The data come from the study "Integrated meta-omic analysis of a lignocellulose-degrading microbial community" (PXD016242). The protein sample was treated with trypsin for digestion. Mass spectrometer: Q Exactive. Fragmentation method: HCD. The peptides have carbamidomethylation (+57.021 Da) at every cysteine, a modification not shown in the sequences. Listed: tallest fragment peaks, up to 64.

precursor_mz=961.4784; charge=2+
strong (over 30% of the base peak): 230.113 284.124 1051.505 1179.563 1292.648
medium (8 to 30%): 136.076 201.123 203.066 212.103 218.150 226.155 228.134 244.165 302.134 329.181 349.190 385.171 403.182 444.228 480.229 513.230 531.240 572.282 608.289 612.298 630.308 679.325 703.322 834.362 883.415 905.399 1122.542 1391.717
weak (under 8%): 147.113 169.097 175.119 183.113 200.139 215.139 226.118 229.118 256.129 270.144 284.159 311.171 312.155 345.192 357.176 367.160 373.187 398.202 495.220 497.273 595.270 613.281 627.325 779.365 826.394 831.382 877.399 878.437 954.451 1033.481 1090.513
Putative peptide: DSVTQVLGAPAGFAQMMAK - 99%
Elemental formula: C83H136N22O26S2
Precursor error: -0.8 ppm
Intensity explained: 76%
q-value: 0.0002
From protein: 5,10-methenyltetrahydromethanopterin hydrogenase (hmd, Q50758)
Location: 271-289
Ions assigned: y1 = 147.113, AP internal = 169.097, y2-H2O = 200.139, y2-NH3 = 201.123, b2 = 203.066, TQ-H2O internal = 212.103, y2 = 218.150, GAP internal = 226.118, QV internal = 228.134, TQ internal = 230.113, b3-H2O = 284.124, b3 = 302.134, VTQ-H2O internal = 311.171, VTQ internal = 329.181, y3 = 349.190, PAGF internal = 373.187, b4-H2O = 385.171, b4 = 403.182, y4 = 480.229, b5-H2O = 513.230, b5 = 531.240, PAGFAQ internal = 572.282, y5 = 608.289, b6-H2O = 612.298, b6-NH3 = 613.281, b6 = 630.308, y6 = 679.325, y7 = 826.394, y8 = 883.415, y9 = 954.451, y10 = 1051.505, y11 = 1122.542, y12 = 1179.563, y13 = 1292.648, y14 = 1391.717